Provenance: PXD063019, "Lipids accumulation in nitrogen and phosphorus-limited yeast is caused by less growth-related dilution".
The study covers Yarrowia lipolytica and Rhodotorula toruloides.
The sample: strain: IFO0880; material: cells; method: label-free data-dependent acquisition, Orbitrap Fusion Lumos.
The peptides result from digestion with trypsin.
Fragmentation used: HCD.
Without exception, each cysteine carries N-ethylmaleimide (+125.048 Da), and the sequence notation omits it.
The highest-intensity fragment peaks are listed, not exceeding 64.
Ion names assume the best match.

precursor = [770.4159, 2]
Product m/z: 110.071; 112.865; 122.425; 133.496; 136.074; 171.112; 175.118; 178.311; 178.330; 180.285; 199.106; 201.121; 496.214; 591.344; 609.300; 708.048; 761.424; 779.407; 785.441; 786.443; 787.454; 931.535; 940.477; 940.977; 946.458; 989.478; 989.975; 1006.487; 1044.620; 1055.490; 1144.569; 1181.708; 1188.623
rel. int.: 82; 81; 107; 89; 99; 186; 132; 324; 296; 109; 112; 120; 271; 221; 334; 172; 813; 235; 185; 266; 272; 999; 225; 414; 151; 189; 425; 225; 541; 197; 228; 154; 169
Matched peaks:
110.071 imm(H)
171.112 internal LG
175.118 y1
496.214 b5
591.344 y11^2
609.300 b6
761.424 y7
779.407 b8
931.535 y9
1044.620 y10
Peptide matches:
* AGTEHLGLPVFGSVR | very likely, 90%
Modifications: none; Calculated monoisotopic mass: 1538.8205 Da; Explained intensity: 45%; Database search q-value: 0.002; Measured neutral mass: 1538.817 Da